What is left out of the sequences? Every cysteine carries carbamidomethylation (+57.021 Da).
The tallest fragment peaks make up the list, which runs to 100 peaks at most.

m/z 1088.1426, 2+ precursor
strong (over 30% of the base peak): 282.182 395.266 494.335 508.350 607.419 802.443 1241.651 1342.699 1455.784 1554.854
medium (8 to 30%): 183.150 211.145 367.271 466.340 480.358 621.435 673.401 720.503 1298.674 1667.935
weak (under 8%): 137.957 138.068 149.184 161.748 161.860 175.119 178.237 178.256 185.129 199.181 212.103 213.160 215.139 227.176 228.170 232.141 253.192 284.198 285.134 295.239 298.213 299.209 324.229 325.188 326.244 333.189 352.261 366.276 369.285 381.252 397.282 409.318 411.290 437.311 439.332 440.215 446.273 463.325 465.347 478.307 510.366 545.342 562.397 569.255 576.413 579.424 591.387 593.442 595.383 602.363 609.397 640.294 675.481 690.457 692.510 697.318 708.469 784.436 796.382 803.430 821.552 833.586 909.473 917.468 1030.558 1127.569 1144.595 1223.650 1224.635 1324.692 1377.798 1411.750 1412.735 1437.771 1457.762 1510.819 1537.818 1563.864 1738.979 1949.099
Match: LLPLALVITPNLDEAGVLTGR (confidence 0.99)
Formula: C99H171N25O29 | Calculated mass: 2174.2675 Da | Explained intensity: 83% | Bond coverage: 19 of 20 | Neutral mass: 2174.271 Da
Labelled peaks: y1 175.119, y2 232.141, y3 333.189, y4 446.273, y5 545.342, y6 602.363, y7 673.401, y8 802.443, y9 917.468, y10 1030.558, y11 1144.595, y12 1241.651, y13 1342.699, y14 1455.784, y15 1554.854, y16 1667.935, y17 1738.979, y19 1949.099, b2 227.176, b3 324.229, b4 437.311, b5 508.350, b6 621.435, b7 720.503, b8 833.586, y8-H2O 784.436, y11-NH3 1127.569, y12-H2O 1223.650, y12-NH3 1224.635, y13-H2O 1324.692, y14-H2O 1437.771, y15-NH3 1537.818, a2 199.181, a4 409.318, a5 480.358, a6 593.442, a7 692.510, int(LP-CO) 183.150, int(LA) 185.129, int(LP) 211.145, int(PN) 212.103, int(LV) 213.160, int(IT) 215.139, int(PLA) 282.182, int(ALV) 284.198, int(LAL) 298.213, int(PNL) 325.188, int(LVI) 326.244, int(LPLA) 395.266, int(LALV) 397.282, int(PNLD) 440.215, int(PLALV) 494.335, int(PNLDE) 569.255, int(PLALVI) 607.419, int(PNLDEA) 640.294

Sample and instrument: The sample was obtained from Moorella thermoacetica ATCC 39073. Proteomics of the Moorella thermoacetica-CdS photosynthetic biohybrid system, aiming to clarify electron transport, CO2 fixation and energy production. Digestion of the proteins employed trypsin. Fragmentation by HCD; spectra measured on Orbitrap Fusion Lumos.